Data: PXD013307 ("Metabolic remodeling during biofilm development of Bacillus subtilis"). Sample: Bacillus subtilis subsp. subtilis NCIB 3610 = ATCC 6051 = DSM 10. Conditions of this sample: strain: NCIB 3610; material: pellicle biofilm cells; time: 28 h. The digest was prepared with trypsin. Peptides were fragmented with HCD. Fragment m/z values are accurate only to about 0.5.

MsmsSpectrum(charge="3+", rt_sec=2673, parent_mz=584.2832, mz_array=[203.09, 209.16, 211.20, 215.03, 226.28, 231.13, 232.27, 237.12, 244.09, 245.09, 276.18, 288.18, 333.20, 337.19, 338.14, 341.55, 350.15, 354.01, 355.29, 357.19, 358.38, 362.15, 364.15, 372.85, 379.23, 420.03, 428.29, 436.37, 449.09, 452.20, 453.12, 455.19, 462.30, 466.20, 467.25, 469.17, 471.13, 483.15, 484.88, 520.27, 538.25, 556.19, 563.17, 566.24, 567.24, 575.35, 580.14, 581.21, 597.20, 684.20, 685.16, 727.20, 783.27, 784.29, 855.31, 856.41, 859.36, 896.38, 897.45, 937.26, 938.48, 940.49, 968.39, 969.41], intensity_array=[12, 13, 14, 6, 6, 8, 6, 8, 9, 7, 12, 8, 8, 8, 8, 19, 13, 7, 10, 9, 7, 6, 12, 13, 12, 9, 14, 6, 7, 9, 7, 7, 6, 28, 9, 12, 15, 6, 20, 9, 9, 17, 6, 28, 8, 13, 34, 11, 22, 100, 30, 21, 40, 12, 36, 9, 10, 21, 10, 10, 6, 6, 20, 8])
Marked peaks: 379.23 -> y3 +FGR, 466.20 -> y4 +S, 597.20 -> y5 +M, 684.20 -> y6 +S, 783.27 -> y7 +V, 896.38 -> y8 +L, 209.16 -> b2 +AH, 337.19 -> b3 +Q, 452.20 -> b4 +D, 580.14 -> b5 +Q, 727.20 -> b6 +F, 364.15 -> b6++, 855.31 -> b7 +Q, 428.29 -> b7++, 968.39 -> b8 +L, 484.88 -> b8++, 215.03 -> y2-NH3, 362.15 -> y3-NH3, 563.17 -> b5-NH3, 467.25 -> y4 isotope, 581.21 -> b5 isotope, 685.16 -> y6 isotope, 784.29 -> y7 isotope, 856.41 -> b7 isotope, 897.45 -> y8 isotope, 969.41 -> b8 isotope
ID: AHQDQFQLVSMSFGR
How sure: 0.99
PTMs: none
Intensity explained: 58%
Backbone bonds with an ion: 11 of 14
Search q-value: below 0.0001
Protein: 1-deoxy-D-xylulose 5-phosphate reductoisomerase (dxr, O31753)
Measured neutral mass: 1749.828 Da
Residues whose order the peaks leave open: A1-H2, F13-R15